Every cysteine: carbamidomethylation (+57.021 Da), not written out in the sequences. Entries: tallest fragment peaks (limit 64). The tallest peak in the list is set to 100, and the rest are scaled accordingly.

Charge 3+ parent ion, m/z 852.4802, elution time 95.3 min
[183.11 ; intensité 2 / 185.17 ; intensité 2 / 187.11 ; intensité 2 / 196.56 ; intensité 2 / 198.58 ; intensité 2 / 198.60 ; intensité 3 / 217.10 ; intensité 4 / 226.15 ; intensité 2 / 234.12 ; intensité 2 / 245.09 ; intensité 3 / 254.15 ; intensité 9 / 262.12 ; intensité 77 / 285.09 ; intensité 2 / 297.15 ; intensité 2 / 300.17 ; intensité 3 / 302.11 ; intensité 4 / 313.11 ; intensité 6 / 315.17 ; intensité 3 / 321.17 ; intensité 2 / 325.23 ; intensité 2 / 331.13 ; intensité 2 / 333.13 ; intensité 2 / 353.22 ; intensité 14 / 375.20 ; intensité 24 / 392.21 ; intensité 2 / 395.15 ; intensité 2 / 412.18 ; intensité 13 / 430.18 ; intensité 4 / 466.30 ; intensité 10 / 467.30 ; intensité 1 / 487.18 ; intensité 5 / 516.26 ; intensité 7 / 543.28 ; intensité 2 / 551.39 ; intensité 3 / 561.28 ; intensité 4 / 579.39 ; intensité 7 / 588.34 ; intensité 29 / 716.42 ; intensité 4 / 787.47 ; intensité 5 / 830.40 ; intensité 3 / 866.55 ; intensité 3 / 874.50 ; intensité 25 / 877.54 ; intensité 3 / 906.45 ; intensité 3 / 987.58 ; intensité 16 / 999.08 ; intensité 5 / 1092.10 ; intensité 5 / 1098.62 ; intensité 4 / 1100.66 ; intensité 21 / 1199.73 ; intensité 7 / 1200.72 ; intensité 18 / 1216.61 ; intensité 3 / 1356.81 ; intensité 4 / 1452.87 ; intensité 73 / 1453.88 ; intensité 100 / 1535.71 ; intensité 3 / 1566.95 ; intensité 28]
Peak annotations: y3 at 321.17; y4 at 392.21; y6 at 588.34; y7 at 716.42; y8 at 787.47; y9 at 874.50; y10 at 987.58; y11 at 1100.66; y12 at 1199.73; y15 at 1452.87; b2 at 262.12; b3 at 375.20; b4 at 561.28; b2-NH3 at 245.09; a2 at 234.12; int SV at 187.11; int KP at 226.15; int PGV at 254.15; int QSV-H2O at 297.15; int LW at 300.17; int WD at 302.11; int QSV at 315.17; int PGVV at 353.22; int PGVVL at 466.30; int PGVVLL at 579.39; y15 13C at 1453.88
Peptide matches:
- FNLWDQSVLPGVVLLSAKPVASSK (near certain, 99%)
Mods: none | Molecular formula: C119H191N29O33 | Precursor mass error: +1.1 ppm | Species: Sordaria macrospora | Measured neutral mass: 2554.419 Da

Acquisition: Sampled organism(s): Sordaria macrospora. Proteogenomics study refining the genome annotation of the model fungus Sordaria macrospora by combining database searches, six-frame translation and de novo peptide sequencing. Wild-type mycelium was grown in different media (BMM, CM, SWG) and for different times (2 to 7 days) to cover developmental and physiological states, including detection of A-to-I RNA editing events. Sample details: strain: R19027 (wild type); genotype: wild type; genome: PRJNA391581; material: mycelium; time: 7 days; medium: BMM liquid medium; method: trypsin digestion, pH 8. The protein sample was treated with trypsin for digestion.